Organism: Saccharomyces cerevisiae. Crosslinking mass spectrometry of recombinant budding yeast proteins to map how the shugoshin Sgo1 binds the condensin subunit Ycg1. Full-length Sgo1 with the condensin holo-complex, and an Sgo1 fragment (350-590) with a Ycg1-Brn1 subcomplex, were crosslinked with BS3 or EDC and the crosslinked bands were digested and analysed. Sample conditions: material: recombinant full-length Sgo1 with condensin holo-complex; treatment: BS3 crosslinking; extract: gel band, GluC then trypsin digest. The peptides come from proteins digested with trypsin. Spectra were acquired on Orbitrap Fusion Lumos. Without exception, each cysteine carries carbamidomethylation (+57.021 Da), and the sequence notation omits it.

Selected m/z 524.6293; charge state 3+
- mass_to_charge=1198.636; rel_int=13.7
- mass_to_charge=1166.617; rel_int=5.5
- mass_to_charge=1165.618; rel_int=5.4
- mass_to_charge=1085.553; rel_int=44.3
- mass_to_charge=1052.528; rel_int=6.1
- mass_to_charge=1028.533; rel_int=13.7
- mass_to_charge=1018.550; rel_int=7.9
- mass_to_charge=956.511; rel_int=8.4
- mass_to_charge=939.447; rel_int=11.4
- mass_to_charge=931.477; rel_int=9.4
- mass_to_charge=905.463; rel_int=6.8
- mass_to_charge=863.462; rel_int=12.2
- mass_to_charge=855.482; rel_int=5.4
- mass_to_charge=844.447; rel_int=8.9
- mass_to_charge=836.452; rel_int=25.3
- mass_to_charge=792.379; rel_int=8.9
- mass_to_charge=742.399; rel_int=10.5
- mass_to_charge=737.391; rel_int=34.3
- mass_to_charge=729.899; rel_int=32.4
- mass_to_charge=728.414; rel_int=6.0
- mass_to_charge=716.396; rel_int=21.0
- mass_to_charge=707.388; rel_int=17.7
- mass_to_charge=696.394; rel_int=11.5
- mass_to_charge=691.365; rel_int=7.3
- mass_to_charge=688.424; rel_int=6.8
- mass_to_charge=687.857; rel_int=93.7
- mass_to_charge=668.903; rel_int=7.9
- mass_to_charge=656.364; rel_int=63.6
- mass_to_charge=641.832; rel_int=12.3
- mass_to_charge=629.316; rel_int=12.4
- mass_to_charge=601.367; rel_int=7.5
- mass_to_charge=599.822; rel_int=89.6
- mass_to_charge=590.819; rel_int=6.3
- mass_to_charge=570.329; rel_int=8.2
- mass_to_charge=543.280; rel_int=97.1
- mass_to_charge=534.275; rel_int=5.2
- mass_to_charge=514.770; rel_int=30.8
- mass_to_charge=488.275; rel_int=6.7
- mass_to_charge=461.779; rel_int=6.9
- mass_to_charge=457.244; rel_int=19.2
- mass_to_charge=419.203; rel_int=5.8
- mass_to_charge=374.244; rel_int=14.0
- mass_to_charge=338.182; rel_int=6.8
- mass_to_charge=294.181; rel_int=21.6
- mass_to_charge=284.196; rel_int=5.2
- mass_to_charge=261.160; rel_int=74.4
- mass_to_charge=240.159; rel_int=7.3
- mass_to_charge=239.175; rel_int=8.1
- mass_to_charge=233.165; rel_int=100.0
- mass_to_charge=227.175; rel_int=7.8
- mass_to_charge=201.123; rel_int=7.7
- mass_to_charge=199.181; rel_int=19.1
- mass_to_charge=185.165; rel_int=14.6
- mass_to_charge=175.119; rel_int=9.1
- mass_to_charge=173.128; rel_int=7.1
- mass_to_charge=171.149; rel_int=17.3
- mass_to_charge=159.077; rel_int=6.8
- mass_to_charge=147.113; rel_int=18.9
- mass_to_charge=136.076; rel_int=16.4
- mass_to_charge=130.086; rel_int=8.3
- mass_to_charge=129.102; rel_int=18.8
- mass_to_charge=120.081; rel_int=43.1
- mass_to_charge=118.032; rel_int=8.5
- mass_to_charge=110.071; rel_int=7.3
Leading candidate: IFILGPSHHIYFK
Probability correct: 99%
Modifications: none; Chemical formula: C79H114N18O16; Monoisotopic mass: 1570.8660 Da; Bond coverage: 12 of 12; Protein match: MEMO1 family protein MHO1 (MHO1, P47085); Protein positions: 73-85; Protein's organism: Saccharomyces cerevisiae; Order not shown by the fragments: none
Ions assigned:
- mass_to_charge=1198.636; rel_int=13.7; assignment=y10
- mass_to_charge=1166.617; rel_int=5.5; assignment=unknown
- mass_to_charge=1165.618; rel_int=5.4; assignment=unknown
- mass_to_charge=1085.553; rel_int=44.3; assignment=y9
- mass_to_charge=1052.528; rel_int=6.1; assignment=unknown
- mass_to_charge=1028.533; rel_int=13.7; assignment=y8
- mass_to_charge=1018.550; rel_int=7.9; assignment=unknown
- mass_to_charge=956.511; rel_int=8.4; assignment=unknown
- mass_to_charge=939.447; rel_int=11.4; assignment=unknown
- mass_to_charge=931.477; rel_int=9.4; assignment=y7
- mass_to_charge=905.463; rel_int=6.8; assignment=unknown
- mass_to_charge=863.462; rel_int=12.2; assignment=unknown
- mass_to_charge=855.482; rel_int=5.4; assignment=unknown
- mass_to_charge=844.447; rel_int=8.9; assignment=y6
- mass_to_charge=836.452; rel_int=25.3; assignment=unknown
- mass_to_charge=792.379; rel_int=8.9; assignment=unknown
- mass_to_charge=742.399; rel_int=10.5; assignment=unknown
- mass_to_charge=737.391; rel_int=34.3; assignment=unknown
- mass_to_charge=729.899; rel_int=32.4; assignment=y12^2
- mass_to_charge=728.414; rel_int=6.0; assignment=unknown
- mass_to_charge=716.396; rel_int=21.0; assignment=unknown
- mass_to_charge=707.388; rel_int=17.7; assignment=y5
- mass_to_charge=696.394; rel_int=11.5; assignment=unknown
- mass_to_charge=691.365; rel_int=7.3; assignment=unknown
- mass_to_charge=688.424; rel_int=6.8; assignment=unknown
- mass_to_charge=687.857; rel_int=93.7; assignment=unknown
- mass_to_charge=668.903; rel_int=7.9; assignment=unknown
- mass_to_charge=656.364; rel_int=63.6; assignment=y11^2
- mass_to_charge=641.832; rel_int=12.3; assignment=unknown
- mass_to_charge=629.316; rel_int=12.4; assignment=unknown
- mass_to_charge=601.367; rel_int=7.5; assignment=unknown
- mass_to_charge=599.822; rel_int=89.6; assignment=y10^2
- mass_to_charge=590.819; rel_int=6.3; assignment=y10-18^2
- mass_to_charge=570.329; rel_int=8.2; assignment=y4
- mass_to_charge=543.280; rel_int=97.1; assignment=y9^2
- mass_to_charge=534.275; rel_int=5.2; assignment=y9-18^2
- mass_to_charge=514.770; rel_int=30.8; assignment=y8^2
- mass_to_charge=488.275; rel_int=6.7; assignment=unknown
- mass_to_charge=461.779; rel_int=6.9; assignment=unknown
- mass_to_charge=457.244; rel_int=19.2; assignment=y3
- mass_to_charge=419.203; rel_int=5.8; assignment=unknown
- mass_to_charge=374.244; rel_int=14.0; assignment=b3
- mass_to_charge=338.182; rel_int=6.8; assignment=unknown
- mass_to_charge=294.181; rel_int=21.6; assignment=y2
- mass_to_charge=284.196; rel_int=5.2; assignment=ILG internal
- mass_to_charge=261.160; rel_int=74.4; assignment=b2
- mass_to_charge=240.159; rel_int=7.3; assignment=unknown
- mass_to_charge=239.175; rel_int=8.1; assignment=unknown
- mass_to_charge=233.165; rel_int=100.0; assignment=a2
- mass_to_charge=227.175; rel_int=7.8; assignment=IL internal
- mass_to_charge=201.123; rel_int=7.7; assignment=unknown
- mass_to_charge=199.181; rel_int=19.1; assignment=IL-28 internal
- mass_to_charge=185.165; rel_int=14.6; assignment=unknown
- mass_to_charge=175.119; rel_int=9.1; assignment=unknown
- mass_to_charge=173.128; rel_int=7.1; assignment=unknown
- mass_to_charge=171.149; rel_int=17.3; assignment=unknown
- mass_to_charge=159.077; rel_int=6.8; assignment=unknown
- mass_to_charge=147.113; rel_int=18.9; assignment=y1
- mass_to_charge=136.076; rel_int=16.4; assignment=Y immonium
- mass_to_charge=130.086; rel_int=8.3; assignment=y1-17
- mass_to_charge=129.102; rel_int=18.8; assignment=y1-18
- mass_to_charge=120.081; rel_int=43.1; assignment=F immonium
- mass_to_charge=118.032; rel_int=8.5; assignment=unknown
- mass_to_charge=110.071; rel_int=7.3; assignment=H immonium